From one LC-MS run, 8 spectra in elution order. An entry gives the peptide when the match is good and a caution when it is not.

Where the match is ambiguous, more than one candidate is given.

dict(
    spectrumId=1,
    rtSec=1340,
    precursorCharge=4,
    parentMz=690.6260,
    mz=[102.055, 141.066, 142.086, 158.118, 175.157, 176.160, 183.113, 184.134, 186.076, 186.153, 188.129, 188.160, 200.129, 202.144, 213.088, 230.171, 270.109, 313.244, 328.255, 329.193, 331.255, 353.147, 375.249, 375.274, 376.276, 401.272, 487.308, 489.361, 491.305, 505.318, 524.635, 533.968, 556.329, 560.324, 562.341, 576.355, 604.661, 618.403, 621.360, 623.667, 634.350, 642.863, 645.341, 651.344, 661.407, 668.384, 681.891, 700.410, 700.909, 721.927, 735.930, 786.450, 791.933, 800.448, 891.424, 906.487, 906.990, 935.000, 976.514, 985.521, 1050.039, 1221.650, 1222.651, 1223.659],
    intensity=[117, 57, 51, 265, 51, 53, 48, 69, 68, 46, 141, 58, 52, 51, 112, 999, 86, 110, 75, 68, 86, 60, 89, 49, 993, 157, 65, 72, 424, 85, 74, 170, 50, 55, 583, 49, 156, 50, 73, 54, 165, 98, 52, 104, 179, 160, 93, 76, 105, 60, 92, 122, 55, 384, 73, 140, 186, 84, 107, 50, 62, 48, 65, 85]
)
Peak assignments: 376.276 is y1; 491.305 is y2; 562.341 is y3; 661.407 is y4; 700.410 is b7++; 735.930 is b8++; 800.448 is b9++; 533.968 is b9+++; 906.487 is b11++; 604.661 is b11+++; 935.000 is b12++; 623.667 is b12+++; 985.521 is b13++; 1050.039 is b14++; 791.933 is b9-NH3++; 976.514 is b13-H2O++; 213.088 is int(PD); 270.109 is int(PDG); 102.055 is imm. E; 230.171 is whole tag; 700.909 is b7++ isotope; 906.990 is b11++ isotope
Interpretation: [TMT6plex]-QK[TMT6plex]QREE[Methyl]QAEPDGTEVADK[TMT6plex]
ID confidence: toss-up
Alternatives: [TMT6plex]-QK[TMT6plex]QRE[Methyl]EQAEPDGTEVADK[TMT6plex] - toss-up
The fragments leave the site open.

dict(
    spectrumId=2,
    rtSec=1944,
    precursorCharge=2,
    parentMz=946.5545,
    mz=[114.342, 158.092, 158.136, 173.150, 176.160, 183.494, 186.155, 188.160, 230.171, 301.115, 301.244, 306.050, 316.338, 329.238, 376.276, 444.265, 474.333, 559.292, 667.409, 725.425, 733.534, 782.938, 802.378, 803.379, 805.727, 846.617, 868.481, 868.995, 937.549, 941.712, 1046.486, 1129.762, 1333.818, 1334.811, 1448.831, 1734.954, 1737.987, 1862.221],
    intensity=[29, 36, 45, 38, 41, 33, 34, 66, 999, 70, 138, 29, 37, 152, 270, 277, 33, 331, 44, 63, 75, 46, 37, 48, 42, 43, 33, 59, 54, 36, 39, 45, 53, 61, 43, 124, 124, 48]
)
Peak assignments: 376.276 is y1; 733.534 is y2; 846.617 is y3; 1333.818 is y7; 667.409 is y7++; 1448.831 is y8; 329.238 is b1; 444.265 is b2; 559.292 is b3; 802.378 is b5; 1046.486 is b7; 301.244 is a1; 937.549 is prec-H2O++; 230.171 is whole tag; 1334.811 is y7 isotope
Interpretation: [TMT6plex]-VDDNEE[Methyl]TIK[TMT6plex]K[TMT6plex]
ID confidence: very likely
Mods: a TMT 6/10/11-plex tag on the N-terminus, methylation on E6, a TMT 6/10/11-plex tag on K9 and a TMT 6/10/11-plex tag on K10
Intensity explained: 69%
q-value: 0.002

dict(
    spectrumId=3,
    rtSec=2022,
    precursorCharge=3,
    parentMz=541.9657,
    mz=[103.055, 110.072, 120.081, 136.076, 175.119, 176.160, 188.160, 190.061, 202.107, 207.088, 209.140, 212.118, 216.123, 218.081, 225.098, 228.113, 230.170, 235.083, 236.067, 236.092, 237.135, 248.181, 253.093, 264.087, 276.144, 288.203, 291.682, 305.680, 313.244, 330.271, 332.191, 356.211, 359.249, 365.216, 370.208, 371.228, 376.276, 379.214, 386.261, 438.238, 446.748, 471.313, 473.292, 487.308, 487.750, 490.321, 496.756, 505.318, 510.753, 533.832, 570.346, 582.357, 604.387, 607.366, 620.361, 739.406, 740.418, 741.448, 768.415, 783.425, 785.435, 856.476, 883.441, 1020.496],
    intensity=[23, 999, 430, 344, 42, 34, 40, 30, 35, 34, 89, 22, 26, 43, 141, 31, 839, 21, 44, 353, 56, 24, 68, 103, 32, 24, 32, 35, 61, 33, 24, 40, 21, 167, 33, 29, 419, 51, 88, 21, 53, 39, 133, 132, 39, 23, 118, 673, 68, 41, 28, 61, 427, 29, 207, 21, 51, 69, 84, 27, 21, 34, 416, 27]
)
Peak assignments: 376.276 is y1; 505.318 is y2; 604.387 is y3; 741.448 is y4; 371.228 is y4++; 856.476 is y5; 768.415 is b3; 883.441 is b4; 1020.496 is b5; 510.753 is b5++; 359.249 is y1-NH3; 487.308 is y2-H2O; 740.418 is a3; 209.140 is int(HV-CO); 225.098 is int(DH-CO); 237.135 is int(HV); 253.093 is int(DH); 110.072 is imm. H; 120.081 is imm. F; 136.076 is imm. Y; 230.170 is whole tag
Interpretation: [TMT6plex]-YFK[Succinyl]DHVEK[TMT6plex]
ID confidence: very likely
Mods: a TMT 6/10/11-plex tag on the N-terminus, succinylation on K3 and a TMT 6/10/11-plex tag on K8
Intensity explained: 69%
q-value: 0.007

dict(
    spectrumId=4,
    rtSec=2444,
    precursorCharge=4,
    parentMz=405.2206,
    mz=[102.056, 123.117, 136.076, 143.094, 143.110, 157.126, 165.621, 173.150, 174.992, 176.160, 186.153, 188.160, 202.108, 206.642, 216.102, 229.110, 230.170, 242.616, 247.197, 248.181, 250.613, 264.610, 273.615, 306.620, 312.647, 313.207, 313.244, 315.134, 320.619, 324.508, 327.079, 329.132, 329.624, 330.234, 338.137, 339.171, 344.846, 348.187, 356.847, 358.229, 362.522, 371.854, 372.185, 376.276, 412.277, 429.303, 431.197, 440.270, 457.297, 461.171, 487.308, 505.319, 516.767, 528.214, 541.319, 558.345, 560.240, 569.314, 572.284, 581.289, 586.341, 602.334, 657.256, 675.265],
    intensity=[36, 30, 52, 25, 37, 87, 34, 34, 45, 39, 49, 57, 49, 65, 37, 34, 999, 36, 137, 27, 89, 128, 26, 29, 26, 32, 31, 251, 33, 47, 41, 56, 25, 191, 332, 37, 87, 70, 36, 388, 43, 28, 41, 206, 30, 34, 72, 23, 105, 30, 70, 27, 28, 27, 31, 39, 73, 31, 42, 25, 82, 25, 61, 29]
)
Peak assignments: 376.276 is y1; 516.767 is y6++; 581.289 is y7++; 358.229 is b1; 457.297 is b2; 586.341 is b3; 572.284 is y7-H2O++; 440.270 is b2-NH3; 569.314 is b3-NH3; 330.234 is a1; 429.303 is a2; 558.345 is a3; 102.056 is imm. E; 136.076 is imm. Y; 230.170 is whole tag
Interpretation: [TMT6plex]-QVEYLVNEK[TMT6plex], carrying a calcium ion in place of two protons (+37.947 Da) at an undetermined site
ID confidence: very likely

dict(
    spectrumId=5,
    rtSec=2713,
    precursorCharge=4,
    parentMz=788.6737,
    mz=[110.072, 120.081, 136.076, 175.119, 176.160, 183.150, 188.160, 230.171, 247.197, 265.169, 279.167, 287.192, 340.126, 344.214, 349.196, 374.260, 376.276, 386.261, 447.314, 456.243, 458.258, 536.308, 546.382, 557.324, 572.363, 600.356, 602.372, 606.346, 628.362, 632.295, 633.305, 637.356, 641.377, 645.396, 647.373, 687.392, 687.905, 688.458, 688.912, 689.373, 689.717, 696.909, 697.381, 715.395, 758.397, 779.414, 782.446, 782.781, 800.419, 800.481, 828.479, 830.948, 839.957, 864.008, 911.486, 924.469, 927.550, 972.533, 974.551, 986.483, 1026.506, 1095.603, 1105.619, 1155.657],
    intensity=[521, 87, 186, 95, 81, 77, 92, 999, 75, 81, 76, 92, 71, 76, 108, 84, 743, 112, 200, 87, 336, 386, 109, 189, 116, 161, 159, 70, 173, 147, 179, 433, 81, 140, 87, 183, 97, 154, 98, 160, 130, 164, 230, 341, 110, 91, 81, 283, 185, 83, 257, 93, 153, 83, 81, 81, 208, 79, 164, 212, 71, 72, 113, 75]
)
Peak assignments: 376.276 is y1; 536.308 is y2; 637.356 is y3; 800.419 is y4; 986.483 is y6; 344.214 is b1; 458.258 is b2; 557.324 is b3; 628.362 is b4; 715.395 is b5; 828.479 is b6; 927.550 is b7; 1155.657 is b9; 864.008 is b12++; 697.381 is b5-H2O; 800.481 is a6; 340.126 is int(DHS); 572.363 is int(N[Deamidated]K[TMT6plex]V); 687.392 is int(N[Deamidated]K[TMT6plex]VD); 110.072 is imm. H; 136.076 is imm. Y; 230.171 is whole tag
Interpretation: [TMT6plex]-NNVASLVIN[Deamidated]K[TMT6plex]VDHSDVGEYTC[Carbamidomethyl]K[TMT6plex] picked at isotope +1
ID confidence: very likely
Mods: a TMT 6/10/11-plex tag on the N-terminus, deamidation on N9, a TMT 6/10/11-plex tag on K10, carbamidomethylation on C21 and a TMT 6/10/11-plex tag on K22
Intensity explained: 56%

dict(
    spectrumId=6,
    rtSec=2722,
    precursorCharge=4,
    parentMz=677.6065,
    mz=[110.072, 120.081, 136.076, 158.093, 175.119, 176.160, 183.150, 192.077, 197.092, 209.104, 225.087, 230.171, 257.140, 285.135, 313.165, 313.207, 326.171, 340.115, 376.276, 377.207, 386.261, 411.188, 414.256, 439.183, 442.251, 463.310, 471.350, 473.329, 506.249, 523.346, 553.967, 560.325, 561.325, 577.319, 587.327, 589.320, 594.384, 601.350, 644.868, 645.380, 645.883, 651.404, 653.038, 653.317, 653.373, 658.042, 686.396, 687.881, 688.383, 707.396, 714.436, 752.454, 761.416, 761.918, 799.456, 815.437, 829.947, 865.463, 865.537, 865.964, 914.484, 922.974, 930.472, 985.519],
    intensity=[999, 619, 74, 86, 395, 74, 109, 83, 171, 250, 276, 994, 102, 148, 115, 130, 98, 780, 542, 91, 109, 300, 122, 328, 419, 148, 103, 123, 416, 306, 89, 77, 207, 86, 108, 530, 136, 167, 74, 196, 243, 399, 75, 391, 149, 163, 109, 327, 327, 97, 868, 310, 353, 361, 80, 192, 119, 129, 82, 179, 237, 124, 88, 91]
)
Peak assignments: 175.119 is y1; 587.327 is y5; 686.396 is y6; 815.437 is y7; 930.472 is y8; 687.881 is y10++; 761.416 is y11++; 829.947 is y12++; 865.463 is y13++; 922.974 is y14++; 377.207 is b1; 506.249 is b2; 653.317 is b3; 158.093 is y1-NH3; 442.251 is b2-CH4SO; 589.320 is b3-CH4SO; 799.456 is b5-CH4SO; 914.484 is b6-CH4SO; 985.519 is b7-CH4SO; 326.171 is int(PLN[Deamidated]); 560.325 is int(SK[TMT6plex]D); 707.396 is int(FSK[TMT6plex]D); 110.072 is imm. H; 120.081 is imm. F; 230.171 is whole tag; 688.383 is y10++ isotope; 761.918 is y11++ isotope; 865.964 is y13++ isotope
Interpretation: [TMT6plex]-M[Oxidation]EFPLN[Deamidated]AHFSK[TMT6plex]DEVQNAVR
ID confidence: very likely
Alternatives: [TMT6plex]-M[Oxidation]EFPLNAHFSK[TMT6plex]DEVQNAVR picked at isotope +1 - long shot
The 1 Da shift has two readings: isotope or deamidation.
Mods: a TMT 6/10/11-plex tag on the N-terminus, oxidation on M1, deamidation on N6 and a TMT 6/10/11-plex tag on K11
Intensity explained: 51%

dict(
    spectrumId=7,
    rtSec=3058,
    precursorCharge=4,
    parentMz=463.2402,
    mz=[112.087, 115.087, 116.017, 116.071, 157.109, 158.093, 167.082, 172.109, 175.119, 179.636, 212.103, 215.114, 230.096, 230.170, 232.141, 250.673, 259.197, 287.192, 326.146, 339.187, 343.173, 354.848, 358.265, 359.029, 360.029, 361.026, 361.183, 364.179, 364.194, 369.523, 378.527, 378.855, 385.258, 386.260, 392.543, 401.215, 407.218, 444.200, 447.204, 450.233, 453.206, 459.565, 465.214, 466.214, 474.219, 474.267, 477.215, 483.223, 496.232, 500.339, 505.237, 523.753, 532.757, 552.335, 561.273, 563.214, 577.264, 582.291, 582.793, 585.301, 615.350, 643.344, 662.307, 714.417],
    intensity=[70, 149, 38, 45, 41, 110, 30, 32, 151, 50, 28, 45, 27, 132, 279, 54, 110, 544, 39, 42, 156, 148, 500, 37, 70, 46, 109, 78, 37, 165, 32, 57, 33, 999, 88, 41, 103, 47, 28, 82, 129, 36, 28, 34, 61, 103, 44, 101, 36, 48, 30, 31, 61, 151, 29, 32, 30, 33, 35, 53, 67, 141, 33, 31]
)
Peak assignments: 175.119 is y1; 232.141 is y2; 361.183 is y3; 474.267 is y4; 505.237 is y9++; 287.192 is b1; 386.260 is b2; 643.344 is b4; 157.109 is y1-H2O; 158.093 is y1-NH3; 215.114 is y2-NH3; 343.173 is y3-H2O; 496.232 is y9-H2O++; 259.197 is a1; 358.265 is a2; 615.350 is a4; 112.087 is imm. R-NH3; 230.170 is whole tag
Interpretation: [TMT6plex]-GVPC[Carbamidomethyl]VVPGTLEIEGR with a calcium ion in place of two protons (+37.947 Da); the site is not settled
ID confidence: very likely

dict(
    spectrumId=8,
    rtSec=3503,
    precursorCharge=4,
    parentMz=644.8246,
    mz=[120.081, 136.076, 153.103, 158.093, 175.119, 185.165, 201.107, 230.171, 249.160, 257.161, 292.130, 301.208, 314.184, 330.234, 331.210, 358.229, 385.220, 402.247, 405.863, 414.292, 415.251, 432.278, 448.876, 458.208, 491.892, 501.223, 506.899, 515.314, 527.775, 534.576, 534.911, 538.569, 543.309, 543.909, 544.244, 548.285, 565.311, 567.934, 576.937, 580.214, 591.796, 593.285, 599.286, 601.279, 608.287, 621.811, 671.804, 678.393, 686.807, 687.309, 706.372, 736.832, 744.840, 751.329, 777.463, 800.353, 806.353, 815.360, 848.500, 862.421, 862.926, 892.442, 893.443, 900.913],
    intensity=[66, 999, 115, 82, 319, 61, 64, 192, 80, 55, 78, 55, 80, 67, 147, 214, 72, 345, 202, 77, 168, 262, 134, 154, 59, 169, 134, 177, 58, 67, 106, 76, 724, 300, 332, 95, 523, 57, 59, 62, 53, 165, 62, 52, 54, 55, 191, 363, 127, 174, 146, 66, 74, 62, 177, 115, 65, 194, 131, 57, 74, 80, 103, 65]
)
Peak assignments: 175.119 is y1; 331.210 is y3; 402.247 is y4; 565.311 is y5; 678.393 is y6; 777.463 is y7; 848.500 is y8; 621.811 is y11++; 892.442 is y16++; 358.229 is b1; 415.251 is b2; 543.309 is b3; 706.372 is b4; 158.093 is y1-NH3; 257.161 is y2-NH3; 314.184 is y3-NH3; 385.220 is y4-NH3; 548.285 is y5-NH3; 330.234 is a1; 515.314 is a3; 292.130 is int(QY); 136.076 is imm. Y; 230.171 is whole tag
Interpretation: [TMT6plex]-QGQYSPMAIEEQVAVIYAGVR plus a calcium ion in place of two protons (+37.947 Da), site not determined
ID confidence: very likely

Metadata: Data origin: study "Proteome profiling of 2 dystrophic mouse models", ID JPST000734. The material is from Mus musculus. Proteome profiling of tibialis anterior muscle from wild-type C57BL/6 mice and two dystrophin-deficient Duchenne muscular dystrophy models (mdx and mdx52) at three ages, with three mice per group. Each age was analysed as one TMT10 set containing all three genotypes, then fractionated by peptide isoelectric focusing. Sample conditions: strain: C57BL/6 background; material: tibialis anterior muscle; health: mixed: healthy and Duchenne muscular dystrophy models; time: 80 weeks of age; multiplexed genotypes: wild type, mdx, mdx52 (3 mice each); fraction: IEF fraction 57. Proteolytic enzyme: trypsin. Run on Q Exactive, fragmented with HCD.